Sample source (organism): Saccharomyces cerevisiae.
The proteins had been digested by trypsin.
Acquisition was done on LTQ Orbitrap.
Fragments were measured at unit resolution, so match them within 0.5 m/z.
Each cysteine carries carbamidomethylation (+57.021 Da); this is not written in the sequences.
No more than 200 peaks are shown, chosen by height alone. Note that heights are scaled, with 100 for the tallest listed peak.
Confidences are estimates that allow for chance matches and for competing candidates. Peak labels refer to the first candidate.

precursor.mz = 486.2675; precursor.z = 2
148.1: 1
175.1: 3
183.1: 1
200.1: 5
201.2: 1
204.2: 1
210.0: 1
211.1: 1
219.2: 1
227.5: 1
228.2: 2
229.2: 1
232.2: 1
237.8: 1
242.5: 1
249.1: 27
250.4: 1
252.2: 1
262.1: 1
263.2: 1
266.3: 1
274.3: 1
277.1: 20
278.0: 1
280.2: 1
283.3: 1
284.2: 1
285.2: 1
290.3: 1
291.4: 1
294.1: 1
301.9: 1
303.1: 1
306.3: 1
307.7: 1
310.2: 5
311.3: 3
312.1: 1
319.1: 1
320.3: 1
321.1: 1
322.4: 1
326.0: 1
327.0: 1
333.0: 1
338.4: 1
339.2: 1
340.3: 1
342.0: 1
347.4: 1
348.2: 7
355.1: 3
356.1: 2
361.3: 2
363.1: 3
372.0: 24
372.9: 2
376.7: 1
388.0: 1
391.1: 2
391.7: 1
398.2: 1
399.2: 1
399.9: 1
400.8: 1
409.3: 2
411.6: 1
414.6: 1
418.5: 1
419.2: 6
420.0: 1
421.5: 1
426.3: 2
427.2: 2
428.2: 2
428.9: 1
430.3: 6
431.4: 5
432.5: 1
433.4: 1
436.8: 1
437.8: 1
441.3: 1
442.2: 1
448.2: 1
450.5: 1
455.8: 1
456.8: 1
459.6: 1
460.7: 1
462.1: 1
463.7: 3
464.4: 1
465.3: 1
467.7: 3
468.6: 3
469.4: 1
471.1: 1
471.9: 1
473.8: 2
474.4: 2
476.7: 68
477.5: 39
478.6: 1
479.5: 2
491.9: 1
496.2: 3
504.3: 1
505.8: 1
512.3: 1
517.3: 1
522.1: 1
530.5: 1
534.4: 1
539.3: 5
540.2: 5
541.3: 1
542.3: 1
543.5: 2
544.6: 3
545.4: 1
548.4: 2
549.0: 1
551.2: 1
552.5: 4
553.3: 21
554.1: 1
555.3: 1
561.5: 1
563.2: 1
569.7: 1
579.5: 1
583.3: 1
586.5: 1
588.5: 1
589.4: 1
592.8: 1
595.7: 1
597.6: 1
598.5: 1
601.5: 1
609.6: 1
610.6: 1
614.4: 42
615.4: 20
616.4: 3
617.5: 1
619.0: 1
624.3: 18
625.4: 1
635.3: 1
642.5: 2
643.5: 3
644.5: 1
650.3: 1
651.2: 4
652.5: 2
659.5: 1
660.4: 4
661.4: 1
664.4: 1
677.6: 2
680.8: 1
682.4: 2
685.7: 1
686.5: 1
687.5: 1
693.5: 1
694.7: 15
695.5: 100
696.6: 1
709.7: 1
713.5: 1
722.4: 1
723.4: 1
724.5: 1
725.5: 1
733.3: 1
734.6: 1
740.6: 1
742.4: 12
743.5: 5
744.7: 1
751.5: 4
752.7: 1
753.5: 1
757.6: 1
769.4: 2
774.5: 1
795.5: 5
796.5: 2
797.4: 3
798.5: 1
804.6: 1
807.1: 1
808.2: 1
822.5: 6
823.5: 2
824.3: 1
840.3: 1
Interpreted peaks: y4 (496.2), y5 +G (553.3), y6 +A (624.3), y7 +A (695.5), b2 +YI (277.1), b3 +A (348.2), b4 +A (419.2), a2 (249.1), b4 iso1 (420.0), y6 iso1 (625.4), y7 iso1 (696.6)
Leading candidate: YIAAGSLDR(+6) - 95%
PTMs: a heavy SILAC label on R9; Precursor mass error: +2.6 ppm; From protein: General transcriptional corepressor TUP1 (TUP1, P16649); Location: 541-549; Measured neutral mass: 970.520 Da